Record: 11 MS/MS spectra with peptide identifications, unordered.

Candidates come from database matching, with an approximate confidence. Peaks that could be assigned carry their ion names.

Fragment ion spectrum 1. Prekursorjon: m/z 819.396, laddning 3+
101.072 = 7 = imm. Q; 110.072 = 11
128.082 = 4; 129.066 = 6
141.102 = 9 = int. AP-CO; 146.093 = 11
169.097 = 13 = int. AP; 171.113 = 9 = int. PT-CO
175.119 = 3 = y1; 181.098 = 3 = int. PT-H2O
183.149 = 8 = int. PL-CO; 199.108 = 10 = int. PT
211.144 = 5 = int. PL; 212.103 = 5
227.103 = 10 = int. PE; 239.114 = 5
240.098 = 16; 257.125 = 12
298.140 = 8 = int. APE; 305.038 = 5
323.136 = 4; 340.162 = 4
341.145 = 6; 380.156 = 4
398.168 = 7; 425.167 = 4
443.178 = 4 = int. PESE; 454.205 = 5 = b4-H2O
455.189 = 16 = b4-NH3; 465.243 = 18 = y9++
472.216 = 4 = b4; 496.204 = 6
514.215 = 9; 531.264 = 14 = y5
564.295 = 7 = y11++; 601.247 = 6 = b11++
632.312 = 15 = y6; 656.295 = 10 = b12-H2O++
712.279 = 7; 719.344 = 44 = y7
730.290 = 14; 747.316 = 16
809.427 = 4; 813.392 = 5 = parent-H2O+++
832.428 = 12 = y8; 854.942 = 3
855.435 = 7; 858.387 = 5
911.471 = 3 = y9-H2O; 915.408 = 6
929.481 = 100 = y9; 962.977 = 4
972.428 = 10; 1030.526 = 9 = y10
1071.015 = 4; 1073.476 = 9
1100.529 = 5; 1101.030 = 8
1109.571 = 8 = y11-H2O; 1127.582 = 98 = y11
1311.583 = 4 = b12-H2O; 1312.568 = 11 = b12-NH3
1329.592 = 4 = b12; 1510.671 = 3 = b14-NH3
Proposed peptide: NNDKAPESESEKPTPLSTGQGNR - very likely, 85%

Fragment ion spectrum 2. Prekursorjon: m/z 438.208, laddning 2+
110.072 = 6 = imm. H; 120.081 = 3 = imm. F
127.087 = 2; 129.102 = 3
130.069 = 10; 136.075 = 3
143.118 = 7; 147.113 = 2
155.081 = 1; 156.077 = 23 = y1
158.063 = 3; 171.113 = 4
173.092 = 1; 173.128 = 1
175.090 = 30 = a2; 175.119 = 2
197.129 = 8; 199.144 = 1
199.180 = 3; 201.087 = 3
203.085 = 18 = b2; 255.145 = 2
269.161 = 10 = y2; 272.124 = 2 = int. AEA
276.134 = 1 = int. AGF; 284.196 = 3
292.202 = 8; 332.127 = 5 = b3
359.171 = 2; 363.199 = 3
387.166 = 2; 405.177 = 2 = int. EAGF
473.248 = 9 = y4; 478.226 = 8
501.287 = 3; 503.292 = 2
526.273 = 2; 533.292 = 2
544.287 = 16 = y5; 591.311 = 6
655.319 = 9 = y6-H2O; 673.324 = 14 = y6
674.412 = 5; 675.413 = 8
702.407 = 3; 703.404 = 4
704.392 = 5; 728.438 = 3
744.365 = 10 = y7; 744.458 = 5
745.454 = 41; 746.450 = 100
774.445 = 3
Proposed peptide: MAEAGFIH - near certain, 99%

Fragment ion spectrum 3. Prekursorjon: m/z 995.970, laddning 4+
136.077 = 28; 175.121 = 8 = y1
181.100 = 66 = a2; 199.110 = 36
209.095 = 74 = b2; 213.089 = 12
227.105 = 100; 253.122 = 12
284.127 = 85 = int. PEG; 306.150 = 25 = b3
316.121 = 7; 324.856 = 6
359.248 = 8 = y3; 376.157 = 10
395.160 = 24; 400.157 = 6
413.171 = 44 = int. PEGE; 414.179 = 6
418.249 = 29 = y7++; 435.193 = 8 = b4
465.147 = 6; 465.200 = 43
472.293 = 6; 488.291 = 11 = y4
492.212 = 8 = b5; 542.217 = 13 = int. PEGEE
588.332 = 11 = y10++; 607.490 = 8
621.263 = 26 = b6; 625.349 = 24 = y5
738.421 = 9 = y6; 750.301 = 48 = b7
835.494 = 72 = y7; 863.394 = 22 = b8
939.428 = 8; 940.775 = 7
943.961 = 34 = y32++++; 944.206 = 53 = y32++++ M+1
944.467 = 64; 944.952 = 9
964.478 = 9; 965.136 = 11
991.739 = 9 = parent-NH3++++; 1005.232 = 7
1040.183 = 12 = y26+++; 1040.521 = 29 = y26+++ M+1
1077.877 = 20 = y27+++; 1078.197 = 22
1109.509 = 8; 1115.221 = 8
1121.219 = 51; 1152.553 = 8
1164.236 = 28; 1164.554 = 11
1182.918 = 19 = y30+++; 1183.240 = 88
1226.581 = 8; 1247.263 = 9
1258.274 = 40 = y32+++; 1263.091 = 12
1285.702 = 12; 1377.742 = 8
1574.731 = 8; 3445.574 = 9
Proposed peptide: [-17.0265]-QPPEGEEIEVAEEDRLEEEAREEEGPWPLHEALR - very likely, 90%

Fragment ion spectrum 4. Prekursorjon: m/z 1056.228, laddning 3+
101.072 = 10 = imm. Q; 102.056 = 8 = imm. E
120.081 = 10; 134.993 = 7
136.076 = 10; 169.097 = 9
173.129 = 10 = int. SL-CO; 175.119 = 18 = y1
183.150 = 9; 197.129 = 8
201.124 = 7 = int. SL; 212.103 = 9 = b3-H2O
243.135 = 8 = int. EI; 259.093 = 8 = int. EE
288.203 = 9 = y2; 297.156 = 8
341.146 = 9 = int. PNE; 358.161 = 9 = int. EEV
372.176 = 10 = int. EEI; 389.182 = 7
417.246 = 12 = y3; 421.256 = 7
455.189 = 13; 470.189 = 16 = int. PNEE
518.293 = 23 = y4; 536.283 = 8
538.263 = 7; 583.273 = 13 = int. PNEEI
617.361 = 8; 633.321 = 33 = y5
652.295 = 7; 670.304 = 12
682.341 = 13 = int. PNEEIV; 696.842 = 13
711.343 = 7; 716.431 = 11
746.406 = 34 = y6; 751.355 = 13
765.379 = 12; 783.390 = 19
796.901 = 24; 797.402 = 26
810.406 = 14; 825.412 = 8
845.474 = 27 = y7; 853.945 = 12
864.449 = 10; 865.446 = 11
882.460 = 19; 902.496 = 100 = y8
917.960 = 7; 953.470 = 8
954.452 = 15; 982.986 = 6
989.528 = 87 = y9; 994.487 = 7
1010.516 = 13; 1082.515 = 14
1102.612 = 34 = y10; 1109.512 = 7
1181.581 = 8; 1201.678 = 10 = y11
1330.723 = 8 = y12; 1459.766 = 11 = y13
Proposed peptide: AASARSLPNEEIVQKIEEVLSGVLDTELR - very likely, 90%

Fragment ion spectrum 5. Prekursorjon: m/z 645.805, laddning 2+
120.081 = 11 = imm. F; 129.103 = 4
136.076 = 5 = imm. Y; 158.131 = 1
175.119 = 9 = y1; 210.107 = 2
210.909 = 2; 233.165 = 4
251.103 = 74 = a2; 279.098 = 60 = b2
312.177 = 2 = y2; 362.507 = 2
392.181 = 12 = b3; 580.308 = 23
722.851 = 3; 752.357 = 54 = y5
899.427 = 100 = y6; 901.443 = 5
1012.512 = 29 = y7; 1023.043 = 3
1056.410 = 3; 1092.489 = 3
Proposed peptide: YN[+0.9840]IFYYNHR - very likely, 90%

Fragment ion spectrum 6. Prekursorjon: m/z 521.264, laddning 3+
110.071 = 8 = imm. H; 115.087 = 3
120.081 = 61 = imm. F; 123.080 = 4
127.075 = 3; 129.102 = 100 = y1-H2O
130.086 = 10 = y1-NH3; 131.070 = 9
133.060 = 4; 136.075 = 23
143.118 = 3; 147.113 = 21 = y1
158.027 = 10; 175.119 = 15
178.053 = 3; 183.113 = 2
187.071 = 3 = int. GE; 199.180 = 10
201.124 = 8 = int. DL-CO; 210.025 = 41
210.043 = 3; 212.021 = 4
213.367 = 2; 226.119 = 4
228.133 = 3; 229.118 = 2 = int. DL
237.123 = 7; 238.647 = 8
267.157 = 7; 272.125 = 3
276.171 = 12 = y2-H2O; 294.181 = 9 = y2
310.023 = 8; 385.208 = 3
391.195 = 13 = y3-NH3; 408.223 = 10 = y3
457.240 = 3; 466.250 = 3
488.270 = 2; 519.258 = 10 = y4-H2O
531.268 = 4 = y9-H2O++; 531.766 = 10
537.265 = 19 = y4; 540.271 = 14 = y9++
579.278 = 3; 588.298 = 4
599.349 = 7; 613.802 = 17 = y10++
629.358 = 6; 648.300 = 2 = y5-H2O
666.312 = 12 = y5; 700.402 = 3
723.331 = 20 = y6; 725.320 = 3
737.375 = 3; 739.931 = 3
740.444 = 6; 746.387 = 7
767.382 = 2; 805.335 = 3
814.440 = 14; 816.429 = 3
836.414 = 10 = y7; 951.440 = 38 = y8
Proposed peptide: [+42.0106]-HRFKDLGEENFK - near certain, 99%

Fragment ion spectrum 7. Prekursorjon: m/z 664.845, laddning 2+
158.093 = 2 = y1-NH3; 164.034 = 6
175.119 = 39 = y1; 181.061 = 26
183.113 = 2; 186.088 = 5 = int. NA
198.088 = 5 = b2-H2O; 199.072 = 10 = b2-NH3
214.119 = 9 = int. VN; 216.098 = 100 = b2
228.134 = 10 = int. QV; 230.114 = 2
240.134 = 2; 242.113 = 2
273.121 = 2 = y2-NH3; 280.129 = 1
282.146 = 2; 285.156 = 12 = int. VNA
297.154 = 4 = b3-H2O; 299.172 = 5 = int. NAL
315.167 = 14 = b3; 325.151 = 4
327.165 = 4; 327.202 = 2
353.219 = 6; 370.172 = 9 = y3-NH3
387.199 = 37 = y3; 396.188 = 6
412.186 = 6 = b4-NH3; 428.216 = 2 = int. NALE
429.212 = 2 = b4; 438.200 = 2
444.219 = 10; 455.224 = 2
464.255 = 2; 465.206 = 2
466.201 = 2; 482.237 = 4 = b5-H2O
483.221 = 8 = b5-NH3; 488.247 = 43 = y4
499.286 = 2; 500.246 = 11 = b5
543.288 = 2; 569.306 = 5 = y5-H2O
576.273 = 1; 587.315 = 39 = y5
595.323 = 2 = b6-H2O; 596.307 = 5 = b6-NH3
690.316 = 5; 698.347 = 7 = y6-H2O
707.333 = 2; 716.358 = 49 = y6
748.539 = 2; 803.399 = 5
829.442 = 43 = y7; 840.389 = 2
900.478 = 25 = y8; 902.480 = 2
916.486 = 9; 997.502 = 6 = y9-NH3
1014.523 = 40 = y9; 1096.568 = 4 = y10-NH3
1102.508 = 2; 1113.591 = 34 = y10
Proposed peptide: SQVNALEVTPDR - near certain, 99%

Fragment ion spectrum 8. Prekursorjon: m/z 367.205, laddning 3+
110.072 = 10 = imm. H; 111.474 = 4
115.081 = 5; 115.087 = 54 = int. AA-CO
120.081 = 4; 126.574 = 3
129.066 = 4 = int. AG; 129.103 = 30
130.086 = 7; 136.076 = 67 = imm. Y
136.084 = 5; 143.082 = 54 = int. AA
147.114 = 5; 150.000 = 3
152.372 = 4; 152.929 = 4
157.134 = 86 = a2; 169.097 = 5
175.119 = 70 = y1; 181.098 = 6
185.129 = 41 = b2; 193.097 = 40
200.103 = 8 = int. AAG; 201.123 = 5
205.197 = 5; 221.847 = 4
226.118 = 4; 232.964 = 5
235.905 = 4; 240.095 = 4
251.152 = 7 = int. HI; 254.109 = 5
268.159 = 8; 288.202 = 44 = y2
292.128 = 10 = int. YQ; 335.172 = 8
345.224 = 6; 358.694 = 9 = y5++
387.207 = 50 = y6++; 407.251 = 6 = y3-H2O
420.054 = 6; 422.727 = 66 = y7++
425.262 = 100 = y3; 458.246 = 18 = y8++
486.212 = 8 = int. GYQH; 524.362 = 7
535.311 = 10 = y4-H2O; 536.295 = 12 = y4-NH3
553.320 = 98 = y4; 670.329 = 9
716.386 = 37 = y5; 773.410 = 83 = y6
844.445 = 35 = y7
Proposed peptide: IAAAGYQHIR - near certain, 99%

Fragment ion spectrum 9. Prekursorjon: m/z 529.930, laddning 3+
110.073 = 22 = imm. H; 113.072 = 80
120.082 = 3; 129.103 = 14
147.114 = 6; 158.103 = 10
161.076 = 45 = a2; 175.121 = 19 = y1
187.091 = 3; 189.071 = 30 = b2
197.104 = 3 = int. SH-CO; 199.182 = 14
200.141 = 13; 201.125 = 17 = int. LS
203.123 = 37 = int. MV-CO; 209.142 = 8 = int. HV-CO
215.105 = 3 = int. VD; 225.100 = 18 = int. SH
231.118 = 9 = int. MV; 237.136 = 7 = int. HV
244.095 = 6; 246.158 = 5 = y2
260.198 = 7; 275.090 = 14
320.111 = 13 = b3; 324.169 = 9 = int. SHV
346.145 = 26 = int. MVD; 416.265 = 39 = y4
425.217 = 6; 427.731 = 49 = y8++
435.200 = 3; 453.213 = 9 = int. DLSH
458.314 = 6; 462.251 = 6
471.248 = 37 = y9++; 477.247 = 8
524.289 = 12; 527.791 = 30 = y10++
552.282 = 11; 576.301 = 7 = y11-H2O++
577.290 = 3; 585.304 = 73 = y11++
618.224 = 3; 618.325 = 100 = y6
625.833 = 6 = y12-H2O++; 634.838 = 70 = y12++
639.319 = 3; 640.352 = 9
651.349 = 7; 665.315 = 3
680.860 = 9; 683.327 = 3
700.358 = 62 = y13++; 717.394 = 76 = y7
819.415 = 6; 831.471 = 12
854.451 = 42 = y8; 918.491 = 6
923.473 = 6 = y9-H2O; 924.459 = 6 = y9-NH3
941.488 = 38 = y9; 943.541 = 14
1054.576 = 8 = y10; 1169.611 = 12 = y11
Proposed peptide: GMMVDLSHVSDAVAR - near certain, 99%

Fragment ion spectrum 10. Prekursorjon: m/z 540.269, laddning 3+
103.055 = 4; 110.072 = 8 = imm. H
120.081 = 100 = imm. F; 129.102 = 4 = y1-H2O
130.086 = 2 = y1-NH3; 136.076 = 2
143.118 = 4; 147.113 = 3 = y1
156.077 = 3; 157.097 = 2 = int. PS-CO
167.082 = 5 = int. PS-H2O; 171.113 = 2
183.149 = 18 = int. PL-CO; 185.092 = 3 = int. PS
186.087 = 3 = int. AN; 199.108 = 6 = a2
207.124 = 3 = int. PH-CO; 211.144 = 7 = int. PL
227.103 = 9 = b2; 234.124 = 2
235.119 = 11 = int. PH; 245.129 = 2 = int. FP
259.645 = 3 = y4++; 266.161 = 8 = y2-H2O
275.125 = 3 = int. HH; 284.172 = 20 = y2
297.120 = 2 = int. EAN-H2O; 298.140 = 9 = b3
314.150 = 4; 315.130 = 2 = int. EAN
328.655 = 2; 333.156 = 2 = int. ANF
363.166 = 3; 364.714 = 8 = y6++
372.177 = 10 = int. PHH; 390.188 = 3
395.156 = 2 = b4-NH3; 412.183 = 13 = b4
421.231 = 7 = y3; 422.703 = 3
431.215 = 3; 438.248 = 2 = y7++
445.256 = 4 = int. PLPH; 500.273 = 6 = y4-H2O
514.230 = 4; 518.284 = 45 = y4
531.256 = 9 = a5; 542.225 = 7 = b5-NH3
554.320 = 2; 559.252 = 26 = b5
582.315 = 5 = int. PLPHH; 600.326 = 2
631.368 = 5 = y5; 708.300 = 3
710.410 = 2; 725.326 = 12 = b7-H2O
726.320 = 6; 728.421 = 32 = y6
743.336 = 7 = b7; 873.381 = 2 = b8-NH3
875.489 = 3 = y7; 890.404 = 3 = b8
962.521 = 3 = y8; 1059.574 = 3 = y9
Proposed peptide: PEANFPSFPLPHHK with an M+1 precursor - very likely, 90%

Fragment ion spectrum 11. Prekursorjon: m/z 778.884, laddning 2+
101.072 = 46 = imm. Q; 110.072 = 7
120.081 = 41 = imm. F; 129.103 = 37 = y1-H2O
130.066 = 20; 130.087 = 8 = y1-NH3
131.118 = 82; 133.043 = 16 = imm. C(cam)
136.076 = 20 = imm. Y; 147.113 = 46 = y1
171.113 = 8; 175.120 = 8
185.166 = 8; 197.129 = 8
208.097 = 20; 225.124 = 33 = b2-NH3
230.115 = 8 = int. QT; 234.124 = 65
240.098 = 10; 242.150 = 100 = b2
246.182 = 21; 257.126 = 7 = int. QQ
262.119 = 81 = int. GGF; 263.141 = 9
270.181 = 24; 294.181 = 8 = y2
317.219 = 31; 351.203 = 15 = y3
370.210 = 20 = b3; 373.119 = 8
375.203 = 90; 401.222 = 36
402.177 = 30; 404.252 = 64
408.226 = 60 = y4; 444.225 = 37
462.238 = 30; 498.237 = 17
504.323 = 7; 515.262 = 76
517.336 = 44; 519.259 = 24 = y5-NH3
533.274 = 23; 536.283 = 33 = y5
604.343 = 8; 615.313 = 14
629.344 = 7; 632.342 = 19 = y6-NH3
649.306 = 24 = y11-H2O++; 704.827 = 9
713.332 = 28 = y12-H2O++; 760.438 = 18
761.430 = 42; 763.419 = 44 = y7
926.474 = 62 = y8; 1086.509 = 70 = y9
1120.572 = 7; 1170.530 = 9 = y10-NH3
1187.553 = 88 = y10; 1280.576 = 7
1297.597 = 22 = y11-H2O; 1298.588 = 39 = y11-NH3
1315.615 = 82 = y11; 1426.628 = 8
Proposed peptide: LQQTC[+57.0215]YNLQGGFK - near certain, 99%

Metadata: The sample analysed here came from Homo sapiens. Peptides were fragmented with HCD.